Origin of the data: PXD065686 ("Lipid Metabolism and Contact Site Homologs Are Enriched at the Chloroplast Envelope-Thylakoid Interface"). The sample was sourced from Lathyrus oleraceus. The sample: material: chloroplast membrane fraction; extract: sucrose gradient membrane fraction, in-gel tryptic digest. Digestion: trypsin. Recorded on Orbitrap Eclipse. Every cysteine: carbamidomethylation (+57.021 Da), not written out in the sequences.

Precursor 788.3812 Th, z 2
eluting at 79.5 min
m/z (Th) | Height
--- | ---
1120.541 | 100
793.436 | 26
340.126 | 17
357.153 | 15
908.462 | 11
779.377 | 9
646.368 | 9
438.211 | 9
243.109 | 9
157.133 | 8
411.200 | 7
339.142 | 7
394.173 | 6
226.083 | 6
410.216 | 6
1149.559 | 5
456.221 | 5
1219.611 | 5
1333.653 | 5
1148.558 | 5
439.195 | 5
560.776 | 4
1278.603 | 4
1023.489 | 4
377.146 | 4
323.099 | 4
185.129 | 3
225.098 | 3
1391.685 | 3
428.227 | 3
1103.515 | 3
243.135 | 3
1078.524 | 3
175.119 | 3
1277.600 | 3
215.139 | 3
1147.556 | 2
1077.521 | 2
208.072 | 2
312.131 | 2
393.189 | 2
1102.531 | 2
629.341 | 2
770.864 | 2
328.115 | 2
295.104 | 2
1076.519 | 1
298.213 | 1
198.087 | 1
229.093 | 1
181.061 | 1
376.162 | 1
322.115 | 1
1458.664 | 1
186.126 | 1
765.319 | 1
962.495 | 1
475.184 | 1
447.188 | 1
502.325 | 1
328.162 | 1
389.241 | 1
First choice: QNNVPDDFPNFIR (high)
Elemental formula: C70H102N20O22; Theoretical neutral mass: 1574.7478 Da; Mass error: +0.1 ppm; Matched intensity: 74%; Bond coverage: 8 of 12; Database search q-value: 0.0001; Species: Pisum sativum; Observed mass: 1574.748 Da; Stretches of unproven order: Q1-N2, P9-I12
Explained peaks:
175.12 y1
225.10 b2-H2O
226.08 b2-NH3
229.09 int NN
243.11 b2
328.12 int PDD
328.16 int NNV
339.14 b3-H2O
340.13 b3-NH3
357.15 b3
428.23 a4
438.21 b4-H2O
439.20 b4-NH3
456.22 b4
475.18 int PDDF
560.78 y9 2+
629.34 y5-NH3
646.37 y5
765.32 b7-H2O
779.38 p-H2O 2+
793.44 y6
908.46 y7
1023.49 y8
1102.53 y9-H2O
1103.52 y9-NH3
1120.54 y9
1219.61 y10
1333.65 y11